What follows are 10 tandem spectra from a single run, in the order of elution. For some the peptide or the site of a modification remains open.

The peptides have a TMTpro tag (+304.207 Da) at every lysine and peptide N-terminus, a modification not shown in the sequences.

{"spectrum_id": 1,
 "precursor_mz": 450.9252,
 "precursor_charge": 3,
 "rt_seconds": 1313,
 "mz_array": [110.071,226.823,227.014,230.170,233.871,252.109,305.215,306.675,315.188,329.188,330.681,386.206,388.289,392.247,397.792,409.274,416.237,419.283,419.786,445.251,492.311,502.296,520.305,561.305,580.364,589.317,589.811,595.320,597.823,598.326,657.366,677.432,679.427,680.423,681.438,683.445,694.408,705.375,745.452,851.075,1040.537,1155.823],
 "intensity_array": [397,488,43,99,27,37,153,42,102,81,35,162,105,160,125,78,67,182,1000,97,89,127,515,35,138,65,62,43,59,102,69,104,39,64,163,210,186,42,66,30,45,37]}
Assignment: unknown

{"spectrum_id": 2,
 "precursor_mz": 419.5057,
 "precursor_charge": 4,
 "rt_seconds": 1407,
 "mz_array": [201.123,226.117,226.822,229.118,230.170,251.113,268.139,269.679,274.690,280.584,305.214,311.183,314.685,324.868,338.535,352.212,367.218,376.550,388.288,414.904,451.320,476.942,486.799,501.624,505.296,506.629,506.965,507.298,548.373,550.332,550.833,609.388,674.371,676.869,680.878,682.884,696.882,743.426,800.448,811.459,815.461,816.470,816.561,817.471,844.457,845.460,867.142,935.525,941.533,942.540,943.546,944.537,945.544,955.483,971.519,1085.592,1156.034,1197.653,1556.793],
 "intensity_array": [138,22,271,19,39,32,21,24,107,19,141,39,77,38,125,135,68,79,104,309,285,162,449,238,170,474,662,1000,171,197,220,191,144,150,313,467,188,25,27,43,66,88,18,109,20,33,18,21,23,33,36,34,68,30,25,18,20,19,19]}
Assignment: NQRPGRNPK 40% / other 60%
Fragment annotation:
274.690 → y2(2+)
305.214 → cleaved tag
311.183 → int(RPG)
324.868 → y6(3+)
338.535 → b6(3+)
352.212 → b3(2+)
376.550 → b7(3+)
451.320 → y1
486.799 → y6(2+)
507.298 → b6(2+)
548.373 → y2

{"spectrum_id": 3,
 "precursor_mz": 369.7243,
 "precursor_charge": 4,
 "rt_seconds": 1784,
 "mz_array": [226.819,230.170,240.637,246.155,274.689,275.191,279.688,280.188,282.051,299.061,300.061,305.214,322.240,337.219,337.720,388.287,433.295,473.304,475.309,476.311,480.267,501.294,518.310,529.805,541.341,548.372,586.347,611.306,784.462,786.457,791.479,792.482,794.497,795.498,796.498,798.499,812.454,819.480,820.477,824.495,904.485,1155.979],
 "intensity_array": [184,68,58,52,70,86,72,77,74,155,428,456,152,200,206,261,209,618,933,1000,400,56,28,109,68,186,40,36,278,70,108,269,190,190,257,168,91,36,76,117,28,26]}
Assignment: QKMPHAR 60% / other 40%
Fragment annotation:
240.637 → y4(2+)
246.155 → y2
305.214 → cleaved tag
480.267 → y4
611.306 → y5

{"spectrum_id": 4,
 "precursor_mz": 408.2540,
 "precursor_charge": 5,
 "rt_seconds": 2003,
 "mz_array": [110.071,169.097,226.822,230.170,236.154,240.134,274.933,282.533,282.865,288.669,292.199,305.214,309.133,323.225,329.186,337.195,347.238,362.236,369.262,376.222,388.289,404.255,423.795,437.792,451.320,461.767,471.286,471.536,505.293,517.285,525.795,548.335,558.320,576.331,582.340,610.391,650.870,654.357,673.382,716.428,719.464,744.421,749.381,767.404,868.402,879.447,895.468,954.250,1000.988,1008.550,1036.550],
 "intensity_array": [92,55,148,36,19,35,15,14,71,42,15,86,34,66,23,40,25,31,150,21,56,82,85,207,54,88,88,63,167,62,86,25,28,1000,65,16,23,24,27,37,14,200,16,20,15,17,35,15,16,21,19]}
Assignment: KHLQDEAKR 70% / other 30%
Fragment annotation:
110.071 → H immonium
226.822 → y3(3+)
292.199 → b2(3+)
305.214 → cleaved tag
369.262 → b1(2+)
404.255 → y4(2+)
437.792 → b2(2+)
461.767 → y5(2+)
517.285 → y6-17(2+)
525.795 → y6(2+)
582.340 → y7(2+)
650.870 → y8(2+)

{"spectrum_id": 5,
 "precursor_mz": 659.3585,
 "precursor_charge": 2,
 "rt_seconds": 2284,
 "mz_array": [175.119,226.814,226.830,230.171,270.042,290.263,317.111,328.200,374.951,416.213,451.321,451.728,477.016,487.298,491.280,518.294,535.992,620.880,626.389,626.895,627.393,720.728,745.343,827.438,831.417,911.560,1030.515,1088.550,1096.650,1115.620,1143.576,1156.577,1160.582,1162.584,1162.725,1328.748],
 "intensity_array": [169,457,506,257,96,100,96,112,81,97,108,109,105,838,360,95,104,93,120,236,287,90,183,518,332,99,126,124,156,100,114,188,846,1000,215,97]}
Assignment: GEPQDAAGLR 70% / other 30%
Fragment annotation:
175.119 → y1
328.200 → y3-17
487.298 → y5
491.280 → b2
827.438 → y8
831.417 → b5
1030.515 → b8

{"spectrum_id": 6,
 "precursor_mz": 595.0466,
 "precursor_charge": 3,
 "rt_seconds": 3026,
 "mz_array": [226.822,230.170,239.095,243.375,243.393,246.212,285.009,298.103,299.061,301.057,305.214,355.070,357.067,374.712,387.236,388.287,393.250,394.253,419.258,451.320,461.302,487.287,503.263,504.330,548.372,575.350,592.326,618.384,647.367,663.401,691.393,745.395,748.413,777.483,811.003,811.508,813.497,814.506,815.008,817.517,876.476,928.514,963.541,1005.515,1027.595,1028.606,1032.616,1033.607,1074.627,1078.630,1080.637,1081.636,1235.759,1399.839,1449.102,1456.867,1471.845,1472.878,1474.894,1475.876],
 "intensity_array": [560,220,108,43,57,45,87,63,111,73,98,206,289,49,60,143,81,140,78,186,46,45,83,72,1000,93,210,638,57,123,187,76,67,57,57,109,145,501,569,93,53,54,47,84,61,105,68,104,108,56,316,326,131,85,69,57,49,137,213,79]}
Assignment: NGVKIDPK 90%
Bonds covered: 6 of 7; Residues whose order the peaks leave open: G2-V3
Fragment annotation:
305.214 → cleaved tag
419.258 → b1
451.320 → y1
504.330 → b4(2+)
548.372 → y2
575.350 → b3
618.384 → b6(2+)
663.401 → y3
1235.759 → b6

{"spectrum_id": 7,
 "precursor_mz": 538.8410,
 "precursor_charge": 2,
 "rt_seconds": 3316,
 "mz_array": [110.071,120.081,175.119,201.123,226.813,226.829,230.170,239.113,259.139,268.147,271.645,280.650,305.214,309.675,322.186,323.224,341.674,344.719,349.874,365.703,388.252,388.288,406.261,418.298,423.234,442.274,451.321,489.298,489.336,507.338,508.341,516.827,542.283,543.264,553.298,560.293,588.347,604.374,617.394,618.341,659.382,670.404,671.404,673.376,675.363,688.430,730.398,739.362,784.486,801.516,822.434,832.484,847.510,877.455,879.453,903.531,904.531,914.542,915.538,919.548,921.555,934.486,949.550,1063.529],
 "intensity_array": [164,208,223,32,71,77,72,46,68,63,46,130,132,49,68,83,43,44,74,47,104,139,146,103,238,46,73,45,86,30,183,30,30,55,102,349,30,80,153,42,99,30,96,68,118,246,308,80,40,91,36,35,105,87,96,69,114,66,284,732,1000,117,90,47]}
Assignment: LAQALTR 85% / other 15%
Bonds covered: 6 of 6; Residues whose order the peaks leave open: none
Fragment annotation:
175.119 → y1
259.139 → y2-17
305.214 → cleaved tag
418.298 → b1
442.274 → y4-18
489.336 → b2
588.347 → y5
617.394 → b3
659.382 → y6
671.404 → b4-17
688.430 → b4
784.486 → b5-17
801.516 → b5
Another precursor seems to contribute: TM(ox)EGFGIHTFR, charge 3, m/z 539.28; its peaks: y2 322.186, y3 423.234, b2 553.298, y4 560.293, y5 673.376, y6 730.398, b4 739.362, y8 934.486, y9 1063.529

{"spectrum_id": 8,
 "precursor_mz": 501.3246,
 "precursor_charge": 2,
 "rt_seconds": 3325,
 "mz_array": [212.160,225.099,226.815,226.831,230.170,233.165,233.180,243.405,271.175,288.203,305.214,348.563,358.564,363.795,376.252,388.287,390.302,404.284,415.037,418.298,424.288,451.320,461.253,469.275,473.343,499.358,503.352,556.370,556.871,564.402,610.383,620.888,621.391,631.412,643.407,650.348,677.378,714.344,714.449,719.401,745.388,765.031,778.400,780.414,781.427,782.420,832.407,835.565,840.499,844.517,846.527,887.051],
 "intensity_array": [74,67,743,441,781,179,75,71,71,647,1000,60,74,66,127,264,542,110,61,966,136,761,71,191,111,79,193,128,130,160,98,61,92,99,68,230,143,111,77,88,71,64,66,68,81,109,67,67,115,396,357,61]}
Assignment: unidentified

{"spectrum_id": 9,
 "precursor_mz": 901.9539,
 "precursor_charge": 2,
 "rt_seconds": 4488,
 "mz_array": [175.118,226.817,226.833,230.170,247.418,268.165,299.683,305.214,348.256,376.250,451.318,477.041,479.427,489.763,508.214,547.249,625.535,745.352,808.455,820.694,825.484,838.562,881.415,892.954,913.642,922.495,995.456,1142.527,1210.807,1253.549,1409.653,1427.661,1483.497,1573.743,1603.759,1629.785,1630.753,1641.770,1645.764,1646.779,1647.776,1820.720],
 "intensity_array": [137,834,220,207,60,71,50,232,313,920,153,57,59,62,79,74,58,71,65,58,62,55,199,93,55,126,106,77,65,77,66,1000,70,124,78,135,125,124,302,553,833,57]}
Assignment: APSTFNPLYSMDR 80% / other 20%
Fragment annotation:
175.118 → y1
305.214 → cleaved tag
348.256 → a1
376.250 → b1
508.214 → y4
547.249 → int(PSTFN)
808.455 → b5
881.415 → y7
892.954 → parent-18(2+)
922.495 → b6
995.456 → y8
1142.527 → y9
1409.653 → y12-18
1427.661 → y12

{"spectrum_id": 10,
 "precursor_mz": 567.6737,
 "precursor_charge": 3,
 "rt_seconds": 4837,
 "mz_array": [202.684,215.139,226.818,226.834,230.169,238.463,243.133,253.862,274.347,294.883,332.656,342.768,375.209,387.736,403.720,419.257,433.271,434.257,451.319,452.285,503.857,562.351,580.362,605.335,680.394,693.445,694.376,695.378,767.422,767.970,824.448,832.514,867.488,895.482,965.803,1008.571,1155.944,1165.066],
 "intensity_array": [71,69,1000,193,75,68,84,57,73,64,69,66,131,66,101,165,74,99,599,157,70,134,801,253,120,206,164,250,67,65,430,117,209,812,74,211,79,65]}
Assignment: FLDSGALIEK 99%
Bonds covered: 8 of 9; Residues whose order the peaks leave open: L2-D3
Fragment annotation:
215.139 → int(IE-28)
243.133 → int(IE)
451.319 → y1
452.285 → b1
562.351 → y2-18
580.362 → y2
680.394 → b3
693.445 → y3
767.422 → b4
824.448 → b5
867.488 → a6
895.482 → b6
1008.571 → b7

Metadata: Cleaved with trypsin. Tandem mass spectra were obtained on Orbitrap Fusion Lumos.